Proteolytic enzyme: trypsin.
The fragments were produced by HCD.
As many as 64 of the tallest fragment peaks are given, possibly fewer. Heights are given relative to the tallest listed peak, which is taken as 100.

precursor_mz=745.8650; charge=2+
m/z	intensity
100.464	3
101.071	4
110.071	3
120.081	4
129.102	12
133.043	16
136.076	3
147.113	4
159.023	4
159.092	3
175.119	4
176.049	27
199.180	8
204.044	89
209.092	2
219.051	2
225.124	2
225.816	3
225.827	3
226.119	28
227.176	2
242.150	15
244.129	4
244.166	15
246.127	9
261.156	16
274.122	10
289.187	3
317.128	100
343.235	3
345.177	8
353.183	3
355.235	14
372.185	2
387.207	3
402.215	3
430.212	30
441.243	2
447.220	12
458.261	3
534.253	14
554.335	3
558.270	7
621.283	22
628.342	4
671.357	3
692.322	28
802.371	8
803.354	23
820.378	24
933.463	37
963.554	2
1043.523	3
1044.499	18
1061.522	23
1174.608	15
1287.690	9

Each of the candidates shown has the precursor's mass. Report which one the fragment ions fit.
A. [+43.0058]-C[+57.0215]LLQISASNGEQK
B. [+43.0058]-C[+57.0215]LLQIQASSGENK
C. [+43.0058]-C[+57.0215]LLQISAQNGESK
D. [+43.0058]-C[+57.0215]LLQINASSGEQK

Selected: B, [+43.0058]-C[+57.0215]LLQIQASSGENK. Matched b and y ions: 11 for A, 16 for B, 12 for C and 11 for D.

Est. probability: 0.90
Peak assignments: [(101.071, "Q immonium"), (129.102, "y1-H2O"), (133.043, "C(cam) immonium"), (147.113, "y1"), (176.049, "a1"), (199.180, "int LL-CO"), (204.044, "b1"), (227.176, "int LL"), (242.150, "int LQ"), (244.129, "y2-NH3"), (261.156, "y2"), (317.128, "b2"), (355.235, "int LLQ"), (372.185, "y3-H2O"), (402.215, "a3"), (430.212, "b3"), (441.243, "int QIQA"), (447.220, "y4"), (534.253, "y5"), (558.270, "b4"), (621.283, "y6"), (671.357, "b5"), (692.322, "y7"), (802.371, "y8-H2O"), (803.354, "y8-NH3"), (820.378, "y8"), (933.463, "y9"), (1061.522, "y10"), (1174.608, "y11"), (1287.690, "y12")]